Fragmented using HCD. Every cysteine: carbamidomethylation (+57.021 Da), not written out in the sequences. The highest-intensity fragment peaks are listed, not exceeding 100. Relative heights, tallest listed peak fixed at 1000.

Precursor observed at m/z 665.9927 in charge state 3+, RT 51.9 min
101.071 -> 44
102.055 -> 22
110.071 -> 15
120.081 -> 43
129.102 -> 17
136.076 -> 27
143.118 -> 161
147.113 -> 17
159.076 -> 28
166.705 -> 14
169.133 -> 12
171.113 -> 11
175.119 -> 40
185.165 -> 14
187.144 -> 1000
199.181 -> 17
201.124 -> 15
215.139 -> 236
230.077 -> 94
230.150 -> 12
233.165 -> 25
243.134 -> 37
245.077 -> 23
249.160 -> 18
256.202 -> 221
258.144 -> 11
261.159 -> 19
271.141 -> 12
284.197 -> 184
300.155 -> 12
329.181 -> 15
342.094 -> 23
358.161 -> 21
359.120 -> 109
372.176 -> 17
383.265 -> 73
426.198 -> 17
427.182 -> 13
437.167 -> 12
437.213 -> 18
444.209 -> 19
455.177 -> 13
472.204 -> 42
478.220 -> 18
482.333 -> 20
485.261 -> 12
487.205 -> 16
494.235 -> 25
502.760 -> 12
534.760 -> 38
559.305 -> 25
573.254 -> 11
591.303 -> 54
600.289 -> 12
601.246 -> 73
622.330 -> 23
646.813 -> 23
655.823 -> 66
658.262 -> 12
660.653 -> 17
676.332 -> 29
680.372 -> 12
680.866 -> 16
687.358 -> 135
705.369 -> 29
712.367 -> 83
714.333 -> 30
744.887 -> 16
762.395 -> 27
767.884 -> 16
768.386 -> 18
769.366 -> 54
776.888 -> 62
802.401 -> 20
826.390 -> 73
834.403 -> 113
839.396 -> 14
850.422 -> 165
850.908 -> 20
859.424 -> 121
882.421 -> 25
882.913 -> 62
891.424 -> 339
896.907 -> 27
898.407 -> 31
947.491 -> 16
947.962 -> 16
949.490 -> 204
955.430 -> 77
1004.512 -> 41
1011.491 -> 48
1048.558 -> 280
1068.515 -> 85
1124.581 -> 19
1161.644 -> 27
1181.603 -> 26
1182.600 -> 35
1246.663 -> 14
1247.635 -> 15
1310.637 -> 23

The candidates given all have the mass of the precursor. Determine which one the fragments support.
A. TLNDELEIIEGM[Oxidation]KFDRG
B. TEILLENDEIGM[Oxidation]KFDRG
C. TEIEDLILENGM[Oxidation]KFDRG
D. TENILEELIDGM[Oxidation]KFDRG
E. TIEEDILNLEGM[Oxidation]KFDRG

Answer: A
Matched b and y fragment ions: 22 for A, 8 for B, 7 for C, 6 for D and 13 for E.

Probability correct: 99%
Marked peaks: a2 187.14, y15^2 891.42, b2 215.14, y15-64^2 859.42, y14^2 834.40, int NDE 359.12, int ND 230.08, y9 1068.52, y12^2 712.37, y8 955.43, y7 826.39, y11^2 655.82, y13^2 776.89, b15^2 882.91, y6 769.37, y10^2 591.30, F immonium 120.08, int LNDE 472.20, y9-64 1004.51, y9^2 534.76, int EL 243.13, y10 M+1 1182.60, y6-64 705.37, y10 1181.60, y10-64^2 559.31, y15-18^2 882.42, y4 494.24, int DE 245.08, y11 1310.64, y11-18^2 646.81, y5 622.33, E immonium 102.06, int DEL 358.16, y14-64^2 802.40, b4 444.21, y8^2 478.22, y13-18^2 M+1 768.39, int ELE 372.18, b4-18 426.20, int DELE 487.21, y13-64^2 744.89, y13-18^2 767.88, y16^2 947.96, b3 329.18, b4-17 427.18, int ELEI 485.26, y9-64^2 502.76, int IEG 300.16, b5 573.25